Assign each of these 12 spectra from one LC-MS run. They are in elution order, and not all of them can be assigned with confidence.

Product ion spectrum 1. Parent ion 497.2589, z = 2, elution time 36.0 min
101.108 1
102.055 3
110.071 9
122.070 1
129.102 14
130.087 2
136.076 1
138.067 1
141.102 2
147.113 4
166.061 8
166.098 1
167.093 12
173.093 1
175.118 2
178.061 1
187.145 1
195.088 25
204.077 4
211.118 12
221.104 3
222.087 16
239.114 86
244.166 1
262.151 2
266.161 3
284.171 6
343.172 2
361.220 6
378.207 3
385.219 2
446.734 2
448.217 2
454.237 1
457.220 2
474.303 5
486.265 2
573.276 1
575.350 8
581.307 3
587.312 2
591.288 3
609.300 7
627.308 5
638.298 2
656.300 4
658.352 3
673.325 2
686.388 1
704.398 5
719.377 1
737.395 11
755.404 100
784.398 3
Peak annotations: 755.40 [y7] | 239.11 [b2] | 129.10 [y1-H2O] | 211.12 [a2] | 737.40 [y7-H2O] | 110.07 [imm. H] | 609.30 [b6] | 284.17 [y2] | 147.11 [y1] | 658.35 [y6] | 221.10 [b2-H2O] | 581.31 [a6] | 591.29 [b6-H2O] | 266.16 [y2-H2O] | 378.21 [y7^2] | 587.31 [y5] | 486.27 [y4] | 385.22 [y3] | 130.09 [y1-NH3] | 446.73 [y8^2] | 101.11 [imm. K] | 173.09 [internal AT]
Best hit: THPATTTHK
Match confidence: 0.99
Other candidates: none
Modified residues: none | Calculated mass: 992.5039 Da | Precursor mass error: -0.7 ppm | Share of listed intensity explained: 68% | Cleavages seen: 8 of 8 | Precursor neutral mass: 992.503 Da | Cleavage: one end was not made by the enzyme

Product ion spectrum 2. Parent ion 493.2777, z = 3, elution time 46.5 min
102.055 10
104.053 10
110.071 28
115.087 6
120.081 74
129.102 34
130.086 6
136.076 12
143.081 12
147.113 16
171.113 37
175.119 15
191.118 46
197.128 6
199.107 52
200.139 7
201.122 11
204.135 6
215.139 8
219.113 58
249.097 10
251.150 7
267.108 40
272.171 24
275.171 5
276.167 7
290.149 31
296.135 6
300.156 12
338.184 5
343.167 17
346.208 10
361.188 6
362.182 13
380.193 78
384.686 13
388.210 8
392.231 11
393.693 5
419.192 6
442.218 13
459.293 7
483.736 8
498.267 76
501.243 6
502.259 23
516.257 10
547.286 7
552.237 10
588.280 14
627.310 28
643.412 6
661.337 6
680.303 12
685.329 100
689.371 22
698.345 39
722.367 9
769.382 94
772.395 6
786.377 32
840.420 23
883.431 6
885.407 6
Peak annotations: 129.10 [y1-H2O] | 110.07 [imm. H] | 147.11 [y1] | 104.05 [imm. M] | 346.21 [y4] | 388.21 [b3] | 459.29 [y5] | 251.15 [b2] | 130.09 [y1-NH3] | 204.14 [y2] | 643.41 [y7] | 275.17 [y3]
Best hit: IHHPTTM(ox)ALIAAGK picked at isotope +1
Match confidence: 0.85
Other candidates: other (prob. 0.15)
Modified residues: oxidation on M7 | Calculated mass: 1475.7919 Da | Share of listed intensity explained: 11% | Cleavages seen: 8 of 13 | Precursor neutral mass: 1476.811 Da (M+1 peak)

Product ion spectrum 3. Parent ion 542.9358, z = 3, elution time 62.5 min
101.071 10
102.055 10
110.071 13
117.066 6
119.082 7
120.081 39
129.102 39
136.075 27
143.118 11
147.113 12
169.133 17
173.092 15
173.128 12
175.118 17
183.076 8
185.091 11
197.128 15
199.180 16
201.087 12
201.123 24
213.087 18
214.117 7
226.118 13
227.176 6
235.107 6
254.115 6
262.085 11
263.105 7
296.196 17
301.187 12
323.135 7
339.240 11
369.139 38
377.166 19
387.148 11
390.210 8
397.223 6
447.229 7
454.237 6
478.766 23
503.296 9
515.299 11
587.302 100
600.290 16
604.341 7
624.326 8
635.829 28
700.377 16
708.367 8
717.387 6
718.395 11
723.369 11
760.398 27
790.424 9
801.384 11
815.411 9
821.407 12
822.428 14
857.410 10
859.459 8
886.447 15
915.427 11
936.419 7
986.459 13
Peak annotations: 587.30 [y10^2] | 635.83 [y11^2] | 136.08 [imm. Y] | 175.12 [y1] | 110.07 [imm. H] | 101.07 [imm. Q] | 708.37 [y6] | 214.12 [a3] | 117.07 [a2]
Best hit: GSPDPQSLHYN(deam)AALR
Match confidence: 0.30
Other candidates: other (prob. 0.70)
Precursor neutral mass: 1625.786 Da

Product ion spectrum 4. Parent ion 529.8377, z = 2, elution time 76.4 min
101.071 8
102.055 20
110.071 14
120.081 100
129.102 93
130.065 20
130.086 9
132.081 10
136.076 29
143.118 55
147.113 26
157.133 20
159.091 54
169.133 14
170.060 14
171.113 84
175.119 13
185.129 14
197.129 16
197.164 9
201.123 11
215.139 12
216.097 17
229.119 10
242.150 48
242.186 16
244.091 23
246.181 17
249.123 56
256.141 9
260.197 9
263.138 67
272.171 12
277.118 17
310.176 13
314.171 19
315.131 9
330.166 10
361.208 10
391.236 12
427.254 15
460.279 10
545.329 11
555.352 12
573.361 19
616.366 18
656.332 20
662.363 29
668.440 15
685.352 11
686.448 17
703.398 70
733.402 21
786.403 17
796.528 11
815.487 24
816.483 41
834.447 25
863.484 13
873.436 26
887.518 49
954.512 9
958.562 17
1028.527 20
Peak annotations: 120.08 [imm. F] | 263.14 [y2] | 102.06 [imm. E] | 242.19 [b2] | 668.44 [b6] | 555.35 [b5] | 391.24 [y3] | 796.53 [b7]
Best hit: KIEAIIKPF
Match confidence: 0.40
Other candidates: other (prob. 0.60)
Precursor neutral mass: 1057.661 Da

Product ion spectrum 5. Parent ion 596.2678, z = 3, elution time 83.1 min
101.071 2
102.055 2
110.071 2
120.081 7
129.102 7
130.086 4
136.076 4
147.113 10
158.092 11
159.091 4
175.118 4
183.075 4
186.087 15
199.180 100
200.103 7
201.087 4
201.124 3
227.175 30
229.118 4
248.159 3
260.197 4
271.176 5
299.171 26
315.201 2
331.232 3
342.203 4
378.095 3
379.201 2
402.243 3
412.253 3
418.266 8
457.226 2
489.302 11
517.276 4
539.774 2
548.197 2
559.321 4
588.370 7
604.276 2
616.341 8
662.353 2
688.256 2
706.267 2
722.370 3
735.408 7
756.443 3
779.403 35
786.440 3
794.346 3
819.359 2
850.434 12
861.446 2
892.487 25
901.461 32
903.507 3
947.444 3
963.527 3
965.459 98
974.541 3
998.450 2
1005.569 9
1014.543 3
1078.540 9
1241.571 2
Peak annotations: 147.11 [y1] | 200.10 [b2] | 129.10 [y1-H2O] | 120.08 [imm. F] | 183.08 [b2-NH3] | 130.09 [y1-NH3] | 159.09 [imm. W] | 794.35 [y12^2] | 248.16 [y2] | 998.45 [y8] | 101.07 [imm. Q] | 1241.57 [y10] | 102.06 [imm. E] | 379.20 [y3]
Best hit: AQWC(cam)N(deam)KEFDDLMTK
Match confidence: 0.75
Other candidates: AQWC(cam)NKEFDDLMTK picked at isotope +1 (prob. 0.05); other (prob. 0.20)
The 1 Da shift has two readings: isotope or deamidation.
Precursor neutral mass: 1785.782 Da

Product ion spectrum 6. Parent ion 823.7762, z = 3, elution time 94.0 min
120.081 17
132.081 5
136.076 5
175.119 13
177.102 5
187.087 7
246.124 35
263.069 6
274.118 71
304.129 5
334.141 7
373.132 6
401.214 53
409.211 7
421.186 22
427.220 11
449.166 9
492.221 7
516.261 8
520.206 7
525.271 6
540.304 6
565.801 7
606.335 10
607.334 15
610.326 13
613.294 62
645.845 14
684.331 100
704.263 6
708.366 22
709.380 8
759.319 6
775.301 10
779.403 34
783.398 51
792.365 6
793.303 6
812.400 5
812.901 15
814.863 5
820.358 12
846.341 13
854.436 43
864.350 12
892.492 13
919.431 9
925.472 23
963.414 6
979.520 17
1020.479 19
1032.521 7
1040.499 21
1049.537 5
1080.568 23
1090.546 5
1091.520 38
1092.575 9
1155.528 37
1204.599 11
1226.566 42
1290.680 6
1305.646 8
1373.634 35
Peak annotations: 779.40 [y7] | 1080.57 [y10] | 708.37 [y6] | 979.52 [y9] | 645.85 [b15^2] | 892.49 [y8] | 610.33 [b14^2] | 175.12 [y1] | 606.34 [b7] | 516.26 [b12-H2O^2] | 565.80 [b13-H2O^2] | 525.27 [b12^2] | 1290.68 [b15] | 1049.54 [b12] | 136.08 [imm. Y]
Best hit: GGVAAHIPSTGTVAAVTSIATPTYAR
Match confidence: 0.90
Other candidates: none
Modified residues: none | Calculated mass: 2468.3023 Da | Precursor mass error: +1.8 ppm | Share of listed intensity explained: 17% | Cleavages seen: 10 of 25 | Species: Rhizobium johnstonii | Precursor neutral mass: 2468.307 Da

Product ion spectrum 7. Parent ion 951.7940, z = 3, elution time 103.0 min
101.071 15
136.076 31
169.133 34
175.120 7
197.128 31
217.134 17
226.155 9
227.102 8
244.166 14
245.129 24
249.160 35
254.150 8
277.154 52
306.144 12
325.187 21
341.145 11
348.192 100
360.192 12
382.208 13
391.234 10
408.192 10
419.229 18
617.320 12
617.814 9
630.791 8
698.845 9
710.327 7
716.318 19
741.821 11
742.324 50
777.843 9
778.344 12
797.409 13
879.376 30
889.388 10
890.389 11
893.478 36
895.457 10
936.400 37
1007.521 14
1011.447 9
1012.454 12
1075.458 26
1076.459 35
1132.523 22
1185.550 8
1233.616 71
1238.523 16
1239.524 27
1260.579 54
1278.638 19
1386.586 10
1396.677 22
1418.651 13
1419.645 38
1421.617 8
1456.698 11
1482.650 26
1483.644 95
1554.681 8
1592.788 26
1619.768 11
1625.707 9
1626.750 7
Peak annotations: 1233.62 [y10] | 1260.58 [b11] | 277.15 [y4-NH3^2] | 936.40 [b8] | 893.48 [y7] | 136.08 [imm. Y] | 879.38 [b7] | 1592.79 [y13] | 1396.68 [y11] | 1132.52 [b10] | 325.19 [internal PVQ] | 716.32 [b6] | 101.07 [imm. Q] | 1007.52 [y8] | 382.21 [internal GPVQ] | 360.19 [internal PVY] | 1619.77 [b14] | 341.15 [internal PEN] | 1456.70 [b13] | 698.85 [y11^2] | 630.79 [b11^2] | 254.15 [internal GPV]
Best hit: NRADC(cam)VYGPVQPVYPENPPEYFIK picked at isotope +1
Match confidence: 0.90
Other candidates: none
Modified residues: carbamidomethylation on C5 | Calculated mass: 2851.3640 Da | Share of listed intensity explained: 39% | Cleavages seen: 9 of 23 | Precursor neutral mass: 2852.360 Da (M+1 peak)

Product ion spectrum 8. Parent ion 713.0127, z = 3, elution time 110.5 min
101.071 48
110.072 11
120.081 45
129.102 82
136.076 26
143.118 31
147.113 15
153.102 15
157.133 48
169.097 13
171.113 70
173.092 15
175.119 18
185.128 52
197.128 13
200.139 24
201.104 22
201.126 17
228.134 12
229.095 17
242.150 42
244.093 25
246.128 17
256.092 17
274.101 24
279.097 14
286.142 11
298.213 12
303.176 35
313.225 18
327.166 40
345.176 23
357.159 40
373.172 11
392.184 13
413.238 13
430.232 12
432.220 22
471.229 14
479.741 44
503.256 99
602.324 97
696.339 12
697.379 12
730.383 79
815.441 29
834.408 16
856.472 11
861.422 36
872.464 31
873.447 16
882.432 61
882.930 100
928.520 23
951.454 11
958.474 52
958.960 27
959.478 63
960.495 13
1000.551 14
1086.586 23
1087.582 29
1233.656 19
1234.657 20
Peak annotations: 882.93 [y16^2 13C] | 129.10 [y1-H2O] | 882.43 [y16^2] | 120.08 [imm. F] | 274.10 [b3] | 345.18 [a4] | 256.09 [b3-H2O] | 201.13 [y4-NH3^2] | 147.11 [y1] | 373.17 [b4] | 951.45 [y18-H2O^2]
Best hit: ESGVPPSFDEMKDALDLASK picked at isotope +1
Match confidence: 0.60
Other candidates: other (prob. 0.40)
Precursor neutral mass: 2136.016 Da (M+1 peak)

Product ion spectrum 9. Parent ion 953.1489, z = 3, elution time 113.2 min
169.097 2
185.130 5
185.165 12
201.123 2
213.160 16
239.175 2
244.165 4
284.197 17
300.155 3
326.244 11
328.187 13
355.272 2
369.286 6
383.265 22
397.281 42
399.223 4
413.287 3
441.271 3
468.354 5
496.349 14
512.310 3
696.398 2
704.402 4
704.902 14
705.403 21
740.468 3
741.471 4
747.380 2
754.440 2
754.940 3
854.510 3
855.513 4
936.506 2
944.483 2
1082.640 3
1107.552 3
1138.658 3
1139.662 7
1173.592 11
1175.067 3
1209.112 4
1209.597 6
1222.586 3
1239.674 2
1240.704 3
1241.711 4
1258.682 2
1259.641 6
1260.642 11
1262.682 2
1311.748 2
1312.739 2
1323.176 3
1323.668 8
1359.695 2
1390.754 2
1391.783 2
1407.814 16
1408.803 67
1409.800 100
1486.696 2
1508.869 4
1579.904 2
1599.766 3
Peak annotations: 213.16 [b2] | 328.19 [b3] | 185.17 [a2] | 1173.59 [y22^2] | 1323.67 [y25^2 13C] | 1209.11 [y23^2] | 1323.18 [y25^2] | 1107.55 [y11] | 1222.59 [y12] | 441.27 [b4] | 512.31 [b5] | 1599.77 [y15] | 1486.70 [y14] | 1258.68 [b12]
Best hit: LVDIAPEGLNHVLYTN(deam)SGSESVETALK
Match confidence: 0.70
Other candidates: other (prob. 0.30)
Precursor neutral mass: 2856.425 Da

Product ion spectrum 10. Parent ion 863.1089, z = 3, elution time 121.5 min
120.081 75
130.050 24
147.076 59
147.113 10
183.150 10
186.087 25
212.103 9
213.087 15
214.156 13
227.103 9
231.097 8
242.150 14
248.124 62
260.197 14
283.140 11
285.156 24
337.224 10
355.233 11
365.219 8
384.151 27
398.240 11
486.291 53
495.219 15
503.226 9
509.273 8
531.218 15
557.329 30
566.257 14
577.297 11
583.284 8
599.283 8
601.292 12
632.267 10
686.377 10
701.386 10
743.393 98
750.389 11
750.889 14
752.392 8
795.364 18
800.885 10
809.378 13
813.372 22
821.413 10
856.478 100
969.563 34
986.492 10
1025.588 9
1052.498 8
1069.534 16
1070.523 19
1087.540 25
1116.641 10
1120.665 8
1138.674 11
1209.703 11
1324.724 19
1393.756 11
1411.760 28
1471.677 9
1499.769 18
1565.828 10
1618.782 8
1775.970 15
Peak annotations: 856.48 [y8] | 743.39 [y7] | 120.08 [imm. F] | 486.29 [y4] | 969.56 [y9] | 557.33 [y5] | 384.15 [internal PDGN] | 1087.54 [b10] | 285.16 [internal LNG] | 1070.52 [b10-NH3] | 1499.77 [y14] | 1069.53 [b10-H2O] | 531.22 [internal PDGNF] | 213.09 [internal PD] | 260.20 [y2] | 750.89 [y14^2 13C] | 242.15 [b2] | 214.16 [a2] | 398.24 [internal LLNG] | 750.39 [y14^2] | 355.23 [b3] | 337.22 [b3-H2O] | 1116.64 [y10] | 821.41 [b8-H2O] | 986.49 [b9] | 686.38 [y6] | 147.11 [y1] | 227.10 [internal PE] | 509.27 [b5-NH3] | 752.39 [b7]
Best hit: QLLNGPESFTPDGNFILGEAPELK picked at isotope +1
Match confidence: 0.99
Other candidates: none
Modified residues: none | Calculated mass: 2585.3013 Da | Share of listed intensity explained: 58% | Cleavages seen: 14 of 23 | Precursor neutral mass: 2586.305 Da (M+1 peak)

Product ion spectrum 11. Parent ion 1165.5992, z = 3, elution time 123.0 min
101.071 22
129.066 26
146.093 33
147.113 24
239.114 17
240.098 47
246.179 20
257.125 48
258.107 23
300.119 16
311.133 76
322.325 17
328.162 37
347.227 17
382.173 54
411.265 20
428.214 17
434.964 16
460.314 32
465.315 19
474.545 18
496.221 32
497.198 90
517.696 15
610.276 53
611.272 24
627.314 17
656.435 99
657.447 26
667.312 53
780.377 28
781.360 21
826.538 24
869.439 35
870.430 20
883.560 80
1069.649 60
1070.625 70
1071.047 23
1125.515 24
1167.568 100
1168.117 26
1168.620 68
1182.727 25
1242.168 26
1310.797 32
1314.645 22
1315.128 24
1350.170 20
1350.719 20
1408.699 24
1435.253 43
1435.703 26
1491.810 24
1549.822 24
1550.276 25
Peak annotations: 656.44 [y6] | 497.20 [b5-NH3] | 883.56 [y9] | 311.13 [b3-NH3] | 1168.62 [y22^2 13C] | 1069.65 [y10] | 382.17 [b4-NH3] | 610.28 [b6-NH3] | 667.31 [b7-NH3] | 257.13 [b2] | 240.10 [b2-NH3] | 328.16 [b3] | 460.31 [y4] | 496.22 [b5-H2O] | 1310.80 [y12] | 780.38 [b8-NH3] | 1168.12 [y22^2] | 1182.73 [y11] | 147.11 [y1] | 826.54 [y8] | 258.11 [internal EQ] | 101.07 [a1] | 246.18 [y2] | 627.31 [b6] | 347.23 [y3] | 239.11 [b2-H2O]
Best hit: QQAADLGIDTFPVN(deam)GHTTTSEQLWGGLPVLTVK
Match confidence: 0.85
Other candidates: other (prob. 0.15)
Modified residues: deamidation on N14 | Calculated mass: 3493.7729 Da | Precursor mass error: +0.8 ppm | Share of listed intensity explained: 57% | Cleavages seen: 14 of 32 | Precursor neutral mass: 3493.776 Da

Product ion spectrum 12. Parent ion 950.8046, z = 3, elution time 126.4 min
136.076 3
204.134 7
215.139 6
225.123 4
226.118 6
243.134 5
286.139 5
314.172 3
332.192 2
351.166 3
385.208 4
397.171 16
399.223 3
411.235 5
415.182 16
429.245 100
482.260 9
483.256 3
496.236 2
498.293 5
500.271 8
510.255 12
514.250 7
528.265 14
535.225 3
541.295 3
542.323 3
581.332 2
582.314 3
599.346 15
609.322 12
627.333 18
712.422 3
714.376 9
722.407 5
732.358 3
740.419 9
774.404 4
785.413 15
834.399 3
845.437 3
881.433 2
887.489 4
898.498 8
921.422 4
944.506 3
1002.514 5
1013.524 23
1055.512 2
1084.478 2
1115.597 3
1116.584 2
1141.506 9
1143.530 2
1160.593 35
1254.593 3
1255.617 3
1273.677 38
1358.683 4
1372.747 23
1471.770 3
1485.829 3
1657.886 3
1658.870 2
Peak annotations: 1141.51 [y9] | 921.42 [y7] | 136.08 [imm. Y] | 314.17 [b3] | 541.30 [b5] | 1254.59 [y10] | 834.40 [y6] | 535.23 [y4] | 881.43 [b8] | 1084.48 [y8]
Best hit: ALELNPDQPQVLNYLGYSWIDMNR picked at isotope +1
Match confidence: 0.85
Other candidates: other (prob. 0.15)
Modified residues: none | Calculated mass: 2848.3854 Da | Share of listed intensity explained: 7% | Cleavages seen: 9 of 23 | Precursor neutral mass: 2849.392 Da (M+1 peak)

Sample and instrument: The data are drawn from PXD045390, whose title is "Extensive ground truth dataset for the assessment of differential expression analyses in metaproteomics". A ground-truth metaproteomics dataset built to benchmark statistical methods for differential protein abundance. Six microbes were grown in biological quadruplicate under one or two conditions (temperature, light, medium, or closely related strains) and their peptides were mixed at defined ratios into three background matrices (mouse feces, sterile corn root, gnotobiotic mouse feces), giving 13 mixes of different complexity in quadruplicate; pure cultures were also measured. The proteins had been digested by trypsin. Instrument: Orbitrap Exploris 480 (fragmentation by HCD).